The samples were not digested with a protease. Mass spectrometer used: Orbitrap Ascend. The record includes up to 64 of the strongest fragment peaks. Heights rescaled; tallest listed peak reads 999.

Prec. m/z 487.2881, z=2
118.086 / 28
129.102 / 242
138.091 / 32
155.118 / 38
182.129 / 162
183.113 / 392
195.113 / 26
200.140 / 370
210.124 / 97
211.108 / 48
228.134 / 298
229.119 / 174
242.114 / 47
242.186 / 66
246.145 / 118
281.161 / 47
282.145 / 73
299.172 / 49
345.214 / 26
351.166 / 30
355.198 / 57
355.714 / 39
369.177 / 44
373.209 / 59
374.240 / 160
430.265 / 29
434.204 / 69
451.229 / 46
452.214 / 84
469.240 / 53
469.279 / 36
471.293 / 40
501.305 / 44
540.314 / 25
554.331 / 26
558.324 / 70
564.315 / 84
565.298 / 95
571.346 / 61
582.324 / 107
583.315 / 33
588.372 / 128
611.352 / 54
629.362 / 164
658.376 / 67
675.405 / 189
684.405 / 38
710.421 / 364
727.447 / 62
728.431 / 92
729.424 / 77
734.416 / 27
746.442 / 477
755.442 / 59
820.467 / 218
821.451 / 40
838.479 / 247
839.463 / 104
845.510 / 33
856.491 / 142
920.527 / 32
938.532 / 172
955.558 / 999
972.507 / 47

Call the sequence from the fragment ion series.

The precursor appears at m/z 487.2881 with charge 2+; its neutral mass is 972.562 Da.

Reading the y ions from the C-terminus, with water plus a proton (19.018) as the start:
y1 118.086: +99.068 = V
y2 246.145: +128.059 = Q
y3 374.240: +128.095 = K
y5 588.372: +214.132 = a gap that fits L/I + T (order open)
y6 675.405: +87.033 = S
y7 746.442: +71.037 = A
y8 845.510: +99.068 = V
MH+ minus the last y ion: 128.06 = Q

b series, read from the N-terminus, starting from a proton (1.007):
b2 228.134: +227.127 = a gap that fits A + R, or L/I + N, or Q + V (order open)
b3 299.172: +71.038 = A
b(n) 728.431: +429.259 = unidentified residues
b(n) 856.491: +128.060 = Q
Going from the last b ion to the whole peptide (MH+ minus water): 99.07 = V

The steps fix QVAS<214.132>KQV, where a mass stands for residues that they leave open.

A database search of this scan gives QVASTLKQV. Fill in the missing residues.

214.132 = TL (calculated 214.132)
Calculated mass 972.560 Da; observed 972.562 Da.

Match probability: 0.99
Marked peaks: 118.086 is y1+ +V | 246.145 is y2+ +Q | 374.240 is y3+ +K | 588.372 is y5+ +TL | 675.405 is y6+ +S | 746.442 is y7+ +A | 845.510 is y8+ +V | 228.134 is b2+ +QV | 299.172 is b3+ +A | 728.431 is b7+ | 856.491 is b8+ +Q | 229.119 is y2-NH3+ | 571.346 is y5-NH3+ | 658.376 is y6-NH3+ | 210.124 is b2-H2O+ | 211.108 is b2-NH3+ | 281.161 is b3-H2O+ | 282.145 is b3-NH3+ | 369.177 is b4-NH3+ | 469.240 is b5-H2O+ | 582.324 is b6-H2O+ | 583.315 is b6-NH3+ | 710.421 is b7-H2O+ | 355.714 is b7-H2O++ | 838.479 is b8-H2O+ | 839.463 is b8-NH3+ | 200.140 is a2+ | 242.186 is int LK | 373.209 is int ASTL | 430.265 is int STLK | 471.293 is int TLKQ